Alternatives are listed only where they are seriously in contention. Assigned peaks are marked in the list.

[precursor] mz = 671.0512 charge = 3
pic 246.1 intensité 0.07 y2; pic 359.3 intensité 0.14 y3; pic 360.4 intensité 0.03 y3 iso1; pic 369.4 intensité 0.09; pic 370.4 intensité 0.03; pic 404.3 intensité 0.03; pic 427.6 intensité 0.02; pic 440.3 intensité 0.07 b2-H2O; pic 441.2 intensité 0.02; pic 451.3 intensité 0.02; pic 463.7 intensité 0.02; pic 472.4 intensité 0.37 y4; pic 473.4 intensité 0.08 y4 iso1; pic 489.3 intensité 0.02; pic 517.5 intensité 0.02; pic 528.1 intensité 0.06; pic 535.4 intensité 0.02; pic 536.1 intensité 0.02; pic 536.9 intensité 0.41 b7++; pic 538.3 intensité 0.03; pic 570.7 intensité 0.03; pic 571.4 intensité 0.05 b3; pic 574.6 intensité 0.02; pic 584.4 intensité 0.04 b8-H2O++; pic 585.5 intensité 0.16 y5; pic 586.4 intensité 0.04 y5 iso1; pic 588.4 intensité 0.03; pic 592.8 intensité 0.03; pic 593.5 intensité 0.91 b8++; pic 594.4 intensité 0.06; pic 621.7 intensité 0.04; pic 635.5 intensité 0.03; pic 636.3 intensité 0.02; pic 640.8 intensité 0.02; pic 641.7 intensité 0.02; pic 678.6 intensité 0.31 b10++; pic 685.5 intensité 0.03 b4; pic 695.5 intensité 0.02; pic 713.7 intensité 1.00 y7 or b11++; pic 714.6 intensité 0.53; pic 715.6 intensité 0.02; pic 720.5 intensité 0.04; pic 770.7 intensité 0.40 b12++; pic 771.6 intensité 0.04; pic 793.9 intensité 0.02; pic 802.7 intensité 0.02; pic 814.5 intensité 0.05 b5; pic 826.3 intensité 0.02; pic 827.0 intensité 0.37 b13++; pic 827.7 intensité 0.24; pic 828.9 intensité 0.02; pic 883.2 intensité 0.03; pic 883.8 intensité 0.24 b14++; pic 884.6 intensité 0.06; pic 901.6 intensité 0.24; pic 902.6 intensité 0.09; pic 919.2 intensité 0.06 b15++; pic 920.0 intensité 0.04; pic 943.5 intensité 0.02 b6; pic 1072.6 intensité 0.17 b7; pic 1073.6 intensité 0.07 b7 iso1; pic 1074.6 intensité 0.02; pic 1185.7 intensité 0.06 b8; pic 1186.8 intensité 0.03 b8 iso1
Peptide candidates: {"(tmt)-NNLNEEELLGALIIAR": 0.99}
Modified residues: a TMT 6/10/11-plex tag on the N-terminus; Elemental formula: C85[13C]4H152N23[15N]O28; Intensity explained: 71%; Bonds covered: 12 of 15; Protein's organism: Pelagomonas calceolata

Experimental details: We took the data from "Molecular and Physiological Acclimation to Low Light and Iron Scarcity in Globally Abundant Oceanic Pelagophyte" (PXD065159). Sample source (organism): Pelagomonas calceolata. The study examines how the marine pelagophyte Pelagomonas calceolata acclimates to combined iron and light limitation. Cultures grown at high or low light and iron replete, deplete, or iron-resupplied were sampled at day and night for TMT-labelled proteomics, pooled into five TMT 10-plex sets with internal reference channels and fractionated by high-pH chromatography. Sample details: strain: CCMP1756; material: cells; medium: Aquil synthetic seawater; mixed conditions: iron replete, deplete and resupply at high and low light, day and night, plus pooled reference; fraction: 9. Proteins were cut into peptides with trypsin. Instrument: LTQ Orbitrap Velos; fragmentation: CID. MS2 resolution: low (0.5 m/z tolerance).